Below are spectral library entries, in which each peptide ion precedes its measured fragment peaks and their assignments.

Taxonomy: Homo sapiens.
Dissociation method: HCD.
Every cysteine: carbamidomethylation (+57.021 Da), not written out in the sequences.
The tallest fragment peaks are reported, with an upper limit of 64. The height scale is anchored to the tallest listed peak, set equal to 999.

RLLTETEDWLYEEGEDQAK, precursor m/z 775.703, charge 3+
- 120.081 | 129,
- 129.103 | 107 <y1-18>,
- 130.065 | 165,
- 136.076 | 489 <immonium Y>,
- 147.113 | 91 <y1>,
- 159.079 | 33,
- 159.092 | 558 <immonium W>,
- 173.129 | 34,
- 175.119 | 39,
- 187.087 | 31,
- 199.181 | 30,
- 218.149 | 73 <y2>,
- 231.098 | 30 <int(TE)>,
- 244.092 | 70 <int(DQ)>,
- 249.124 | 30,
- 249.160 | 68,
- 265.118 | 122 <int(YE-28)>,
- 293.113 | 169 <int(YE)>,
- 328.197 | 30 <y3-18>,
- 329.181 | 90 <y3-17>,
- 346.208 | 90 <y3>,
- 383.276 | 44 <b3>,
- 461.235 | 112 <y4>,
- 514.273 | 43,
- 534.728 | 35 <y9^2>,
- 558.788 | 108,
- 565.274 | 38,
- 572.786 | 116 <b9^2>,
- 613.366 | 96 <b5>,
- 627.355 | 83,
- 647.303 | 391 <y6>,
- 663.399 | 36,
- 678.358 | 133,
- 714.415 | 77 <b6>,
- 749.412 | 37,
- 758.420 | 105,
- 758.922 | 238,
- 773.395 | 30,
- 777.442 | 31,
- 815.438 | 31,
- 841.390 | 34,
- 843.457 | 139 <b7>,
- 855.541 | 34,
- 887.374 | 101 <y8-18>,
- 905.383 | 397 <y8>,
- 941.470 | 38,
- 958.486 | 999 <b8>,
- 972.487 | 30,
- 976.522 | 40,
- 980.506 | 53,
- 981.000 | 78,
- 993.517 | 38,
- 1032.435 | 30,
- 1055.523 | 32,
- 1063.557 | 55,
- 1068.449 | 691 <y9>,
- 1128.578 | 79,
- 1129.567 | 64,
- 1144.565 | 561 <b9>,
- 1181.532 | 127 <y10>,
- 1229.655 | 120 <a10>,
- 1257.653 | 407 <b10>,
- 1420.712 | 40 <b11>,
- 1421.694 | 36
Conf.: 0.99

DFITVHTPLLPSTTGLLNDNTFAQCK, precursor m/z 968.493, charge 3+
- 101.072 | 172 <immonium Q>,
- 110.072 | 156 <immonium H>,
- 120.081 | 705 <immonium F>,
- 129.103 | 348 <y1-18>,
- 130.087 | 159 <y1-17>,
- 136.076 | 184,
- 147.113 | 170 <y1>,
- 165.103 | 106,
- 167.082 | 115 <int(PS-18)>,
- 175.119 | 185,
- 185.092 | 182 <int(PS)>,
- 201.123 | 101 <int(TV)>,
- 227.103 | 100,
- 235.108 | 119 <a2>,
- 241.064 | 92,
- 250.119 | 132,
- 258.092 | 156,
- 263.102 | 138 <b2>,
- 268.129 | 175,
- 272.173 | 189,
- 276.134 | 148,
- 278.154 | 155,
- 298.140 | 106,
- 307.144 | 351 <y2>,
- 351.166 | 94,
- 357.176 | 91,
- 369.177 | 114,
- 387.134 | 296,
- 408.188 | 147,
- 417.191 | 103 <y3-18>,
- 418.176 | 140 <y3-17>,
- 426.198 | 99,
- 435.203 | 159 <y3>,
- 441.144 | 109,
- 458.171 | 268,
- 506.240 | 299 <y4>,
- 557.294 | 130 <int(PSTTGL)>,
- 558.294 | 145 <b5-18>,
- 571.253 | 199,
- 653.307 | 196 <y5>,
- 713.362 | 127 <b6>,
- 718.323 | 92,
- 754.353 | 102 <y6>,
- 782.416 | 125,
- 814.409 | 486 <b7>,
- 846.381 | 119,
- 868.398 | 262 <y7>,
- 884.427 | 147,
- 983.427 | 232 <y8>,
- 1008.135 | 108,
- 1008.470 | 278,
- 1024.546 | 312 <b9>,
- 1045.485 | 201,
- 1080.441 | 98 <y9-17>,
- 1097.467 | 608 <y9>,
- 1100.501 | 97,
- 1119.625 | 131 <b10-18>,
- 1137.633 | 999 <b10>,
- 1210.554 | 396 <y10>,
- 1290.084 | 130,
- 1347.124 | 95,
- 1378.641 | 128,
- 1380.659 | 179 <y12>,
- 1512.202 | 165
Conf.: 0.99